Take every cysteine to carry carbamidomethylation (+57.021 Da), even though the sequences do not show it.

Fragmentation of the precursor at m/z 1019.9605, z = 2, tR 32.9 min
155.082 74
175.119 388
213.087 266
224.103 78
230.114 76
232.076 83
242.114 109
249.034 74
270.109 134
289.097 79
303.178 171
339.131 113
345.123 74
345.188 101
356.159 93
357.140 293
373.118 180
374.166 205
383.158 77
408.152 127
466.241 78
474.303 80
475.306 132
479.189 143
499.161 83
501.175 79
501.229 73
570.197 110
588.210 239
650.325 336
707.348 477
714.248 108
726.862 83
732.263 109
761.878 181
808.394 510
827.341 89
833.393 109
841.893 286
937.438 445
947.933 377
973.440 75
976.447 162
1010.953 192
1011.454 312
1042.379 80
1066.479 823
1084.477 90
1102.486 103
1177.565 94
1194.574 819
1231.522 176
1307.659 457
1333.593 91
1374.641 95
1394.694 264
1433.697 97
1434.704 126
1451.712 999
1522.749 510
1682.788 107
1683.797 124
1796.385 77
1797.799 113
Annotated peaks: 175.119 y1 +R, 303.178 y2 +Q, 466.241 y3 +Y, 650.325 y5 +PS, 707.348 y6 +G, 808.394 y7 +T, 937.438 y8 +E, 1066.479 y9 +E, 1194.574 y10 +K, 1307.659 y11 +L, 1394.694 y12 +S, 1451.712 y13 +G, 1522.749 y14 +A, 761.878 y14 2+, 1682.788 y15 +C, 841.893 y15 2+, 1797.799 y16 +D, 947.933 y17 2+ +P, 976.447 y18 2+ +G, 242.114 b3 +SGP, 357.140 b4 +D, 588.210 b6 +CA, 732.263 b8 +GS, 973.440 b10 +LK, 1102.486 b11 +E, 1231.522 b12 +E, 1433.697 y13-H2O, 224.103 b3-H2O, 339.131 b4-H2O, 499.161 b5-H2O, 570.197 b6-H2O, 714.248 b8-H2O, 827.341 b9-H2O, 1084.477 b11-H2O, 1010.953 precursor-H2O 2+, 1011.454 precursor-NH3 2+, 155.082 GP internal, 213.087 PD internal, 232.076 CA internal, 270.109 GPD internal, 289.097 CAG internal, 373.118 PDC internal, 501.175 PDCAG internal, 1434.704 y13-H2O M+1, 1683.797 y15 M+1
Best candidate: SGPDCAGSLKEETGPSYQR, 0.99
Modified residues: only the fixed ones
Formula: C83H131N25O33S
Calculated mass: 2037.9062 Da
Precursor error: +0.1 ppm
Intensity explained: 85%
Bonds covered: 17 of 18
Protein match: Synaptopodin-2 (SYNPO2, Q9UMS6)
Measured neutral mass: 2037.906 Da
Residues whose order the peaks leave open: P15-S16

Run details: Source species: Homo sapiens. Experimental condition: clinical group: histologically normal; time: adult; material: pancreas; extract: basic reversed-phase peptide fractionation; method: basic reversed-phase fractionation, LTQ Orbitrap Elite; fraction: 15. Peptides were generated by digestion with trypsin. Precursor fragmentation: HCD.